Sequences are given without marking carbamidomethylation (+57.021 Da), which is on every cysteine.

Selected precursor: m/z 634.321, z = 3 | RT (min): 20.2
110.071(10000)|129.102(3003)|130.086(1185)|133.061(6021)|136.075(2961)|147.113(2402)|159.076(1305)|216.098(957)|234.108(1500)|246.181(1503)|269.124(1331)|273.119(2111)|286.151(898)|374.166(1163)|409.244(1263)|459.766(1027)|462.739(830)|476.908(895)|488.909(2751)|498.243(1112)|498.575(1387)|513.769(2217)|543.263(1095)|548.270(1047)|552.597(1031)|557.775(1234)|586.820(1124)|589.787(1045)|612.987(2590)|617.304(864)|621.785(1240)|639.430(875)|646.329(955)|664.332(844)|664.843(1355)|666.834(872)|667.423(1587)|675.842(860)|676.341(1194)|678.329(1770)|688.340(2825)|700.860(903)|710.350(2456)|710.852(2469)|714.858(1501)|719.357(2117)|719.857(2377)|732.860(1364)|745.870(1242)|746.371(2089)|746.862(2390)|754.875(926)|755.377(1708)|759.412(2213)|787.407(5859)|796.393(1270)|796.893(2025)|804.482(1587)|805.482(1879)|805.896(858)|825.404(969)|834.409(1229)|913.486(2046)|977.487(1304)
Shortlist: {"ERPAYAVHGNM(ox)LHYVK": 0.99}
Modifications: oxidation on M11
Molecular formula: C85H129N25O23S
Calculated monoisotopic mass: 1899.9414 Da
Matched intensity: 44%
Source protein: Coatomer subunit alpha (COPA, P53621)
Species: Homo sapiens
Neutral mass: 1899.941 Da
Stretches of unproven order: E1-R2, P3-Y5, G9-N10
Annotated peaks: immonium H = 110.071 | y1-H2O = 129.102 | y1-NH3 = 130.086 | immonium Y = 136.075 | y1 = 147.113 | y2 = 246.181 | b2-NH3 = 269.124 | b2 = 286.151 | y3 = 409.244 | b8++ = 462.739 | b10++ = 548.270 | y9++ = 557.775 | prec-CH4SO+++ = 612.987 | b5 = 617.304 | b11++ = 621.785 | b12++ = 678.329 | b6 = 688.340 | b13++ = 746.862 | a7 = 759.412 | b7 = 787.407 | y8-CH4SO = 913.486 | y8 = 977.487

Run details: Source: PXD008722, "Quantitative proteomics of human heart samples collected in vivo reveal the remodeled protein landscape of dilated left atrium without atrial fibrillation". Species: Homo sapiens. Experimental condition: material: right atrium biopsy; clinical group: mitral valve regurgitation; fraction: 3. The proteins were cleaved with trypsin. Acquisition: HCD on Q Exactive.